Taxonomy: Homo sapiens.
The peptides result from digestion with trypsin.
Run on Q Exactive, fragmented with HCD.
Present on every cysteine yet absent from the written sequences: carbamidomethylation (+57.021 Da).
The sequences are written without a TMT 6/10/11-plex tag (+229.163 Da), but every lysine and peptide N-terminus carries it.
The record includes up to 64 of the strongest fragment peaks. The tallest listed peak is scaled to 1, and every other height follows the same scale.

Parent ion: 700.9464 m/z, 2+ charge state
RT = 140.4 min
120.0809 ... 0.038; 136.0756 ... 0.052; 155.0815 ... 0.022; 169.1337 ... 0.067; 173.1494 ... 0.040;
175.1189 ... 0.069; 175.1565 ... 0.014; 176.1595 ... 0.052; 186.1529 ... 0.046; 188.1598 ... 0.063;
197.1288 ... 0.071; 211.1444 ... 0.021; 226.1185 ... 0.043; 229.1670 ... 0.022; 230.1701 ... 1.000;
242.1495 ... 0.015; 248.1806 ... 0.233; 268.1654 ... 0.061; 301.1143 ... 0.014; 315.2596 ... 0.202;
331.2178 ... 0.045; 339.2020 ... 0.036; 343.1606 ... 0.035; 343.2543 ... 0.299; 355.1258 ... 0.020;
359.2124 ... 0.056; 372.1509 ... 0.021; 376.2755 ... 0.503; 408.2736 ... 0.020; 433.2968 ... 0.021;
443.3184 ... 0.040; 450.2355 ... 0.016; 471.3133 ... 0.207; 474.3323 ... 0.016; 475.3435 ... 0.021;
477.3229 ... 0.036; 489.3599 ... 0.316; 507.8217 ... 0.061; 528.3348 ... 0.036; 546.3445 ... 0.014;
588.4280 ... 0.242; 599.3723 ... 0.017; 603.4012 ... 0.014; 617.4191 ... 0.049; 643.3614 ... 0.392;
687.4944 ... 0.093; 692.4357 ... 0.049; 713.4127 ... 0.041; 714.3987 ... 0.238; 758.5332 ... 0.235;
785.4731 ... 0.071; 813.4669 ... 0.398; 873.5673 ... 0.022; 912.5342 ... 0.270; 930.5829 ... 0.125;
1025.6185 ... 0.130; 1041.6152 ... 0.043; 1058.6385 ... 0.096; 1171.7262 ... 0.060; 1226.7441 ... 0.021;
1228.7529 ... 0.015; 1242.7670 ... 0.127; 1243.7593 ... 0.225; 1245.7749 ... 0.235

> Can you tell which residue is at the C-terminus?
Lysine (K)

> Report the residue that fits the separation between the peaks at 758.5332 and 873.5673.
Between the peaks lies a gap of 115.0341, matching aspartate (D), for which the residue mass is 115.0269.

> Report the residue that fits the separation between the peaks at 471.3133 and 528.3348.
The distance between the peaks is 57.0215, which fits the residue mass of glycine (G), 57.0215.

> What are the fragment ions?
230.1701 = intact tag, 301.1143 = internal QGD, 315.2596 = a1, 343.1606 = internal GDAV, 343.2543 = b1, 372.1509 = internal QGDA, 376.2755 = y1, 443.3184 = a2, 471.3133 = b2, 489.3599 = y2, 528.3348 = b3, 588.4280 = y3, 643.3614 = b4, 687.4944 = y4, 692.4357 = precursor-NH3^2+, 714.3987 = b5, 758.5332 = y5, 785.4731 = a6, 813.4669 = b6, 873.5673 = y6, 912.5342 = b7, 930.5829 = y7, 1025.6185 = b8, 1041.6152 = y8-NH3, 1058.6385 = y8

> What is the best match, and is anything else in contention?
LQGDAVVLK, secure, 99%

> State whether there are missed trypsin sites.
Missed sites: 0.

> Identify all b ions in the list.
b1, b2, b3, b4, b5, b6, b7 and b8.

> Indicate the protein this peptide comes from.
Immunoglobulin superfamily member 8 (IGSF8, Q969P0), residues 105 to 113.

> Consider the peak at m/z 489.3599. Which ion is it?
The peak at m/z 489.3599 belongs to y2, i.e. the last 2 residues (LK), charge 1+.